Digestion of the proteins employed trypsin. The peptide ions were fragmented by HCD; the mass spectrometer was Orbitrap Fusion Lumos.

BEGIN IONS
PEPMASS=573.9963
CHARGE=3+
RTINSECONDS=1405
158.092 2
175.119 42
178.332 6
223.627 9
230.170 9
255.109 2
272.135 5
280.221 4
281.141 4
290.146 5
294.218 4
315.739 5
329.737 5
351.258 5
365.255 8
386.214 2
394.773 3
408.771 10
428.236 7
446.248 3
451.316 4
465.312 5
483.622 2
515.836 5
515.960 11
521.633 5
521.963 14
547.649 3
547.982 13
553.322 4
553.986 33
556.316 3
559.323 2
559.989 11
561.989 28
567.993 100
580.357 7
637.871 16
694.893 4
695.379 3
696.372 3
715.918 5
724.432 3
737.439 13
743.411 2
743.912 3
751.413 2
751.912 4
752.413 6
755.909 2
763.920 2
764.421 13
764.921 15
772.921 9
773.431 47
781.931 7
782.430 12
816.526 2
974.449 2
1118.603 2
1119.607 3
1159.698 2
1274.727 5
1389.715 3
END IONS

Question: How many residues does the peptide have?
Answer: Residues: 11.

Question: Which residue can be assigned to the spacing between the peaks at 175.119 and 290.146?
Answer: Subtraction gives 115.027, which matches the residue mass of aspartate (D) (115.027).

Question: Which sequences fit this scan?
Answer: (tmt)-K(tmt)AASLTEDRDR
Reliability: near certain, 99%

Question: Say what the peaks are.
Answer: y1 (175.119), y2 (290.146), y3 (446.248), y3²⁺ (223.627), y4²⁺ (281.141), b1²⁺ (294.218), b2²⁺ (329.737), b3²⁺ (365.255), b4²⁺ (408.771), b5²⁺ (465.312), b6²⁺ (515.836), b7 (1159.698), b7²⁺ (580.357), b8 (1274.727), b8²⁺ (637.871), b9²⁺ (715.918), b10²⁺ (773.431), y1-NH3 (158.092), y2-H2O (272.135), y3-H2O (428.236), y8-NH3 (974.449), b10-NH3²⁺ (764.921), precursor-H2O³⁺ (567.993), intact tag (230.170)

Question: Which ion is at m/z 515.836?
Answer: Ion: b6²⁺. m/z: 515.836. Corresponds to the first 6 residues (KAASLT), charge 2+.

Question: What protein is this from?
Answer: Eukaryotic translation initiation factor 4 gamma 1 (EIF4G1, Q04637), residues 1206 to 1216.

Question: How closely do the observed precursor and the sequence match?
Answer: Error -0.6 ppm vs. calculated m/z 573.9966.